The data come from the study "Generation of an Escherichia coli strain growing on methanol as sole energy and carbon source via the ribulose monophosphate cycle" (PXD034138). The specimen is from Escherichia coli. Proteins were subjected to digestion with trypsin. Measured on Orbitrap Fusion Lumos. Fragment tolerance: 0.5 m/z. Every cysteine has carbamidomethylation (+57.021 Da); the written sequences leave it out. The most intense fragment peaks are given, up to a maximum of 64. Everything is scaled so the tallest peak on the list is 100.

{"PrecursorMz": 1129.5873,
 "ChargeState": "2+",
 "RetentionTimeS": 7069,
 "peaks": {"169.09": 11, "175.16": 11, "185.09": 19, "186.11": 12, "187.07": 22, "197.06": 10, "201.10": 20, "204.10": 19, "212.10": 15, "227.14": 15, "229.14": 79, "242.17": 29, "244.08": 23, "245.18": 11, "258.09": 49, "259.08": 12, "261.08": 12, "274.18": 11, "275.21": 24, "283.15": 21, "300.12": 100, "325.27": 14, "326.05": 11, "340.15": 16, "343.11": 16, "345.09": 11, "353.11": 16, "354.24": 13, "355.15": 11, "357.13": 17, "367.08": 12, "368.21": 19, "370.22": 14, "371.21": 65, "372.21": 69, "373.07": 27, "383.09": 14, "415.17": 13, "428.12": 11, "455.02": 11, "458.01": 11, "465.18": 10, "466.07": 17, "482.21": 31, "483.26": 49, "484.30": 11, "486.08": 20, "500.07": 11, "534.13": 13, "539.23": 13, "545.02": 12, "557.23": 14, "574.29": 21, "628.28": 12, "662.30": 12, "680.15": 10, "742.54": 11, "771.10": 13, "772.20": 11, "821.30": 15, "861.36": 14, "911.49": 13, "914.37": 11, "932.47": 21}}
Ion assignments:
204.10  y2 +GK
275.21  y3 +A
372.21  y4 +P
628.28  y6 +KQ
229.14  b2 +LD
300.12  b3 +A
371.21  b4 +A
484.30  b5 +L
187.07  y2-17
482.21  y5-18
483.26  y5-17
353.11  b4-18
201.10  a2
343.11  a4
Candidate sequences:
1) LDAALQDEVAASEGFLKQPAGK (prob. 90%)
Modifications: none
Elemental formula: C99H160N26O34
Calculated monoisotopic mass: 2257.1590 Da
Precursor mass error: +0.5 ppm
Explained intensity: 42%
Species: Escherichia coli
Precursor neutral mass: 2257.160 Da
Order not shown by the fragments: L1-D2, Q6-L16, K17-Q18, G21-K22